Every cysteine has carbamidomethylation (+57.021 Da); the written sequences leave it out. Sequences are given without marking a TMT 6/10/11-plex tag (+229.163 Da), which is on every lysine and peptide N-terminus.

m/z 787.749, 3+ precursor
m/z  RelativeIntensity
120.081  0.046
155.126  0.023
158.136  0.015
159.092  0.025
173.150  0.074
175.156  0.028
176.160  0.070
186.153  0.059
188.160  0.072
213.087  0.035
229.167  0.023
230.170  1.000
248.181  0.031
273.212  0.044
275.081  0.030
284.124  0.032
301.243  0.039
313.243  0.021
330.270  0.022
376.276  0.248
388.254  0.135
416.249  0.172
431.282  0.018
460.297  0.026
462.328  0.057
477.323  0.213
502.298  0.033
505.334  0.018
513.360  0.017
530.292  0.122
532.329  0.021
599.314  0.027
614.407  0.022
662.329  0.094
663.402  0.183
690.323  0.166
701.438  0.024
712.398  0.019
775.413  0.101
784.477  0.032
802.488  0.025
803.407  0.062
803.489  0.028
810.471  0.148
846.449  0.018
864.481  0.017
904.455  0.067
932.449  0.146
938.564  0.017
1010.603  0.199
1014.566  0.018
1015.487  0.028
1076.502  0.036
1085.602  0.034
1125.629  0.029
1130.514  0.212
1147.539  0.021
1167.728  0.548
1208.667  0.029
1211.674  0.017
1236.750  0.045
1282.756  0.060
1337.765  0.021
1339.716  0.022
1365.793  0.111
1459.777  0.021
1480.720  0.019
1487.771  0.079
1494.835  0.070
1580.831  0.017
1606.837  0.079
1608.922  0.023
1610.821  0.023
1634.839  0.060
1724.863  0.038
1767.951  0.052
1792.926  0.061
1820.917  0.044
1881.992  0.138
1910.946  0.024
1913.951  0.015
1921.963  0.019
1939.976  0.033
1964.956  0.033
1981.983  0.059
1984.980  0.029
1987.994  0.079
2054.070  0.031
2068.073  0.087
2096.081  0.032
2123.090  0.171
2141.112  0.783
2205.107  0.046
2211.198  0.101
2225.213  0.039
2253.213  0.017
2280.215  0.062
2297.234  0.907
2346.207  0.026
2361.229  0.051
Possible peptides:
#1 WNCIEM[+15.9949]DKFWTK (confident, 99%)
Molecular formula: C100[13C]12H168N21[15N]3O27S2; Theoretical neutral mass: 2360.2266 Da; Explained intensity: 51%; Bond coverage: 11 of 11; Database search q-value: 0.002; Precursor neutral mass: 2360.225 Da; Order not shown by the fragments: none
Assigned peaks: y1 = 376.276; y2 = 477.323; y3 = 663.402; y4 = 810.471; y5 = 1167.728; y6 = 1282.756; b1 = 416.249; b2 = 530.292; b3 = 690.323; b4 = 803.407; b5 = 932.449; y2-17 = 460.297; y7-64 = 1365.793; y8-64 = 1494.835; y10-64 = 1767.951; y11-64 = 1881.992; b6-64 = 1015.487; b7-64 = 1130.514; b8-64 = 1487.771; b9-64 = 1634.839; b10-64 = 1820.917; b11-64 = 1921.963; a1 = 388.254; a2 = 502.298; a3 = 662.329; a4 = 775.413; a5 = 904.455; prec = 2361.229; immonium F = 120.081; immonium W = 159.092; intact tag = 230.170

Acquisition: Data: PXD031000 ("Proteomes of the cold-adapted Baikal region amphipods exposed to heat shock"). Sample details: organism: Eulimnogammarus cyaneus; material: whole body; mixed conditions: heat shock (24.6 °C, 24 h), control 6 °C before and after exposition, pooled reference. The proteins were cleaved with trypsin. The spectra were recorded on Q Exactive. Multiply charged fragments may be listed at their singly charged m/z, since the data were charge-deconvoluted.